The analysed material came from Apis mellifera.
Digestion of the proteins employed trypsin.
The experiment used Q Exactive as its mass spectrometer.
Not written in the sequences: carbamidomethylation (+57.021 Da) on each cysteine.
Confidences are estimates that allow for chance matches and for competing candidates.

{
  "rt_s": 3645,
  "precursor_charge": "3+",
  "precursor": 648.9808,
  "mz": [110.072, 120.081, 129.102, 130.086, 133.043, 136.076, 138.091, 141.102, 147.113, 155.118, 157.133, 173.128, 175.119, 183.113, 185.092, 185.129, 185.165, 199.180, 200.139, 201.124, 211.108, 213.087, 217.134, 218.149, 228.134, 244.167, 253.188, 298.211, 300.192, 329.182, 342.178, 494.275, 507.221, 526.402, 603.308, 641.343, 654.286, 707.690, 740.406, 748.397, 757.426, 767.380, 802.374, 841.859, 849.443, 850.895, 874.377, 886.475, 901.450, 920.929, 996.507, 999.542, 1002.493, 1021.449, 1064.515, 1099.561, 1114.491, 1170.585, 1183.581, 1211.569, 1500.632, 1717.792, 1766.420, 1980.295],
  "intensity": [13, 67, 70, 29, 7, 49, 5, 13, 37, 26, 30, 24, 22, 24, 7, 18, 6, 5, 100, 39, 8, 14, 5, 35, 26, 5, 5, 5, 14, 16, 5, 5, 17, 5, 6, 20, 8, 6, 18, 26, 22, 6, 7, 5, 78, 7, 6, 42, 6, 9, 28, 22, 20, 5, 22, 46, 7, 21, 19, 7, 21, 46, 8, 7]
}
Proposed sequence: NLNLERPSFGYFCEAK
Posterior probability: 99%
Modifications: only the fixed ones; Theoretical neutral mass: 1943.9200 Da; Precursor error: +0.3 ppm; Intensity explained: 46%; Cleavages seen: 9 of 15; Order not fixed by the main ion series: N1-L2, L4-R6, P7-S8, G10-Y11, C13-E14
Peaks accounted for:
147.11,y1
218.15,y2
507.22,y4
654.29,y5
874.38,y7
1021.45,y8
802.37,y13^2
1717.79,y14
228.13,b2
342.18,b3
740.41,b6
129.10,y1-H2O
130.09,y1-NH3
201.12,y2-NH3
329.18,y3-H2O
850.90,y14-NH3^2
211.11,b2-NH3
200.14,a2
185.09,internal PS
120.08,Imm-F
133.04,Imm-C(cam)
136.08,Imm-Y